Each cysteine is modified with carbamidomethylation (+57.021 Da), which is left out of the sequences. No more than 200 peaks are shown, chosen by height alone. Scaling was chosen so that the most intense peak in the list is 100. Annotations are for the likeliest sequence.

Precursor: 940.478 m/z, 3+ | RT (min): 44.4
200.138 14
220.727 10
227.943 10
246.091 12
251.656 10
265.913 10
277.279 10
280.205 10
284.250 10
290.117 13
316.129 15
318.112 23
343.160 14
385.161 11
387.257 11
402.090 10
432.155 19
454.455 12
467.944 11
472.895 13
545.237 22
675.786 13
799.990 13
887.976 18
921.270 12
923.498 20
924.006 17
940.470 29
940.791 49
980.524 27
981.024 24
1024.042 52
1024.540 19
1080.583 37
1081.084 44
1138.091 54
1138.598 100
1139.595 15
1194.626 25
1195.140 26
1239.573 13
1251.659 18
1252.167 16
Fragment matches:
y15^2 887.98
y16^2 +A 923.50
y17^2 +N 980.52
y18^2 +S 1024.04
y19^2 +L 1080.58
y20^2 +D 1138.09
y21^2 +I 1194.63
y22^2 +N 1251.66
b3 +[Acetyl]-GSM 318.11
b4 +N 432.16
b5 +I 545.24
a3 290.12
precursor^3 940.47
int. MN 246.09
int. NID 343.16
y16^2 13C 924.01
y17^2 13C 981.02
y18^2 13C 1024.54
y19^2 13C 1081.08
y20^2 13C 1138.60
y22^2 13C 1252.17
Sequence: [Acetyl]-GSMNIDLSNATVMKDEQGRPFIVVR, highly likely, 90%
Elemental formula: C120H199N35O39S2 | Calculated monoisotopic mass: 2818.4106 Da | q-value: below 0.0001 | Protein: T-complex protein 1 subunit epsilon (CTHT_0044220, G0S918) | Location: 2-26 | Measured neutral mass: 2818.412 Da

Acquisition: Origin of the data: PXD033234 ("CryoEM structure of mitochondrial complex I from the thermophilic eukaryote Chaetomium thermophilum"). The material is from Thermochaetoides thermophila. Cleaved with trypsin. The measurements used Orbitrap Fusion Lumos as the mass spectrometer and HCD for fragmentation.